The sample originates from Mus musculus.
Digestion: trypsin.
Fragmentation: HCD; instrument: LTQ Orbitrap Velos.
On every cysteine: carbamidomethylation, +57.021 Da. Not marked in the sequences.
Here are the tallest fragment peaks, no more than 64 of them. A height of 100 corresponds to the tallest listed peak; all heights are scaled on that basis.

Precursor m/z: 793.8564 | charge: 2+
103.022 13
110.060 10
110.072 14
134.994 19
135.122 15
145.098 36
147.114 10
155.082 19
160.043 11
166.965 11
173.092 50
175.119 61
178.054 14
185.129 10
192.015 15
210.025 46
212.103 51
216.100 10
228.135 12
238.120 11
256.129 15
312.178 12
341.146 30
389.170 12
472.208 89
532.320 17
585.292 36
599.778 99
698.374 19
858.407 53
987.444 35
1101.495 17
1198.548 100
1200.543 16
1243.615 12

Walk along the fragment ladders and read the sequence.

The neutral mass of the precursor (m/z 793.8564, 2+) is 1585.698 Da.

y ladder from the C-terminus, baseline water + proton = 19.018:
y1 175.119: +156.101 = R
y2 312.178: +137.059 = H
y3 472.208: +160.030 = C(+57.02)
y4 585.292: +113.084 = L/I
y5 698.374: +113.082 = L/I
y6 858.407: +160.033 = C(+57.02)
y7 987.444: +129.037 = E
y8 1101.495: +114.051 = N
y9 1198.548: +97.053 = P
MH+ exceeds the last y ion by 388.16, corresponding to a gap (residues unknown)

b series | from N-terminus | start H+ (1.007):
b2 173.092: +172.085 = a gap that may be A + T (this step gives no order)
b4 389.170: +216.078 = a gap that may be D + T, or E + S (this step gives no order)

From these steps alone: [gap 172.085][gap 216.078]PNECLLCHR. L = Leu or Ile.

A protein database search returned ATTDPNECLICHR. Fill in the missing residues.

Gap 172.085 -> AT (172.085)
Gap 216.078 -> TD (216.075)
Its calculated mass is 1585.698 Da, and the precursor gives 1585.698.

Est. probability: 99%
Fragment ions:
m/z 175.119: y1
m/z 312.178: y2
m/z 472.208: y3
m/z 585.292: y4
m/z 698.374: y5
m/z 858.407: y6
m/z 987.444: y7
m/z 1101.495: y8
m/z 1198.548: y9
m/z 599.778: y9^2
m/z 173.092: b2
m/z 389.170: b4
m/z 155.082: b2-H2O
m/z 256.129: b3-H2O
m/z 145.098: a2
m/z 212.103: internal PN
m/z 341.146: internal PNE
m/z 110.072: imm. H